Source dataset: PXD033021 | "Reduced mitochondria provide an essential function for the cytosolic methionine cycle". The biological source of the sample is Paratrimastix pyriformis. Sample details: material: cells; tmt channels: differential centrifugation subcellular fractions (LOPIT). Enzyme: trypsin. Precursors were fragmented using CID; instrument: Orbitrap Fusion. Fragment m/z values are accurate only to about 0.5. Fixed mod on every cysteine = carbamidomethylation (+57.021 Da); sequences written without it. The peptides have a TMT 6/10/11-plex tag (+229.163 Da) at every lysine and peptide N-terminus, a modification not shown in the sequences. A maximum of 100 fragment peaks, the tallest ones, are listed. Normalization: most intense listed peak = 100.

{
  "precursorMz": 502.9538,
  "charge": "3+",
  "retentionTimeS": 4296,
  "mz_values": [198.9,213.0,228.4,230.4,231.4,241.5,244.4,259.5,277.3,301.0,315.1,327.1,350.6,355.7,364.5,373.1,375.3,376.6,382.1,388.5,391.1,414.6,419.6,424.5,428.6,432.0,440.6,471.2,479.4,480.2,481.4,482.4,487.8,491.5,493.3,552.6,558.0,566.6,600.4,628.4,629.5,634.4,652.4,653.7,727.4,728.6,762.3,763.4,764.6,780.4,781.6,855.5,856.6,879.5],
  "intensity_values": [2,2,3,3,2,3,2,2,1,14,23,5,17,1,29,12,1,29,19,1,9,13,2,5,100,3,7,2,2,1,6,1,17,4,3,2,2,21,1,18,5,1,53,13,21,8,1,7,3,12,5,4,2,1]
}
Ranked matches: {"GHGFVQFEK": "near certain, 99%"}
PTMs: only the fixed ones
Precursor mass error: -0.0 ppm
Matched intensity: 59%
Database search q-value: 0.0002
Protein match: Polyadenylate-binding protein (PAPYR_3454, A0ABQ8UML7)
Protein's organism: Paratrimastix pyriformis
Observed mass: 1505.840 Da
Residues the ladder does not order: G1-G3, F7-E8
Fragment matches:
315.1	b4 2+
364.5	b5 2+
391.1	y4 2+
428.6	b6 2+
440.6	y5 2+
481.4	b3
482.4	b3 M+1
566.6	b8 2+
628.4	b4
629.5	b4 M+1
652.4	y3
727.4	b5
780.4	y4
855.5	b6
856.6	b6 M+1
879.5	y5